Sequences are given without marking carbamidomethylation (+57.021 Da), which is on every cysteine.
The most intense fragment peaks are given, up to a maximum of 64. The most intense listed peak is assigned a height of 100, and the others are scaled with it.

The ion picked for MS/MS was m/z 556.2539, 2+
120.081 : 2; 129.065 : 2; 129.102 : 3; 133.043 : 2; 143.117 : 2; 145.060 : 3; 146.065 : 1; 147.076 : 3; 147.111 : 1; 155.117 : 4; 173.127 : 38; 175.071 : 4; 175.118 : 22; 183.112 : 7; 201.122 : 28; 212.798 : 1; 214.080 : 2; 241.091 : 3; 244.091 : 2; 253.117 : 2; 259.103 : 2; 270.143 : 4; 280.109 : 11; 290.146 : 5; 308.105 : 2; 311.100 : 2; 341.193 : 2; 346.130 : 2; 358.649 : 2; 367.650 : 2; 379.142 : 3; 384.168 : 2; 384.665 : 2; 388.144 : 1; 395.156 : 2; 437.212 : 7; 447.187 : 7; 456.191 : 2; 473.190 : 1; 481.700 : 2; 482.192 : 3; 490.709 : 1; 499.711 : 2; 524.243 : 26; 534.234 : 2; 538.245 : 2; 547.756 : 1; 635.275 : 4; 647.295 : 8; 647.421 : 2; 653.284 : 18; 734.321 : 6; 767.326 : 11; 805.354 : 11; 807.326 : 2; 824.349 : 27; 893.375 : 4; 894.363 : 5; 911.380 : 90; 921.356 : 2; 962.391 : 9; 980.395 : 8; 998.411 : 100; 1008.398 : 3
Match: ISSGNESFDR
P(correct): 99%
Not ruled out: -
Elemental formula: C45H70N14O19 | Explained intensity: 81% | Cleavages seen: 9 of 9 | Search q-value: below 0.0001 | Protein: Protein sepa-1 (sepa-1, G5EC37)
Annotation: 998.41 y9 | 911.38 y8 | 173.13 a2 | 201.12 b2 | 824.35 y7 | 524.24 y4 | 175.12 y1 | 653.28 y5 | 767.33 y6 | 980.40 y9-H2O | 183.11 b2-H2O | 447.19 y8-H2O^2 | 437.21 y3 | 290.15 y2 | 270.14 b3-H2O | 635.28 y5-H2O | 893.38 y8-H2O | 175.07 int. SS | 147.08 int. SS-CO | 145.06 int. SG | 241.09 int. SGN-H2O | 120.08 imm F | 807.33 y7-NH3 | 499.71 y9^2 | 456.19 y8^2 | 384.17 y6^2 | 244.09 int. NE | 259.10 int. SGN | 388.14 int. SGNE | 490.71 y9-H2O^2

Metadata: Sample from Caenorhabditis elegans. Sample details: material: embryos; treatment: heat stress (26 °C); extract: GFP-Trap immunoprecipitation. Digestion was done with trypsin. Instrument and fragmentation method: Orbitrap Exploris 480, HCD.